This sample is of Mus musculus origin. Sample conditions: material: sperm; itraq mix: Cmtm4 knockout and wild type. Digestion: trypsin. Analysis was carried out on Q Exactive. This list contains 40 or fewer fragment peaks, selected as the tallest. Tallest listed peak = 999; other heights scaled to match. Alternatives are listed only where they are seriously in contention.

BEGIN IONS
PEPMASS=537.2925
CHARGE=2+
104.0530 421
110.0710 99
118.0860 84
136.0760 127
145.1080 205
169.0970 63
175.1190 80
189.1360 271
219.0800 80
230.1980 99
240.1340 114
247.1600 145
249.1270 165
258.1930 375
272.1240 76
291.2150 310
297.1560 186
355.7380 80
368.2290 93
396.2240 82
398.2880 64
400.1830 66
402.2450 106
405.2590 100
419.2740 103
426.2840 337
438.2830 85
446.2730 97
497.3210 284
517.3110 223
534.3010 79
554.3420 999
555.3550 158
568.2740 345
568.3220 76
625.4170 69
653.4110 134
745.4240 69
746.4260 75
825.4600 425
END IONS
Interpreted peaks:
mz,ion
554.34,b5+
825.46,b8+
104.05,Imm-M
258.19,b1+
426.28,b3+
497.32,b4+
145.11,tag ion
297.16,internal PAAG
249.13,y2+
653.41,b6+
240.13,internal PAA
230.20,a1+
118.09,y1+
396.22,internal PAAGV
272.12,internal VGD
625.42,a6+
398.29,a3+
169.10,internal PA
Rank 1: [iTRAQ4plex]-LPAAGVGDMV (firm, 99%)
Modifications: an iTRAQ 4-plex tag on the N-terminus; Monoisotopic mass: 1072.5709 Da; Precursor error: -0.4 ppm; Matched intensity: 59%; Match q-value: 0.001; Protein's organism: Mus musculus; Neutral mass: 1072.570 Da; Residues whose order the peaks leave open: P2-A3, G7-D8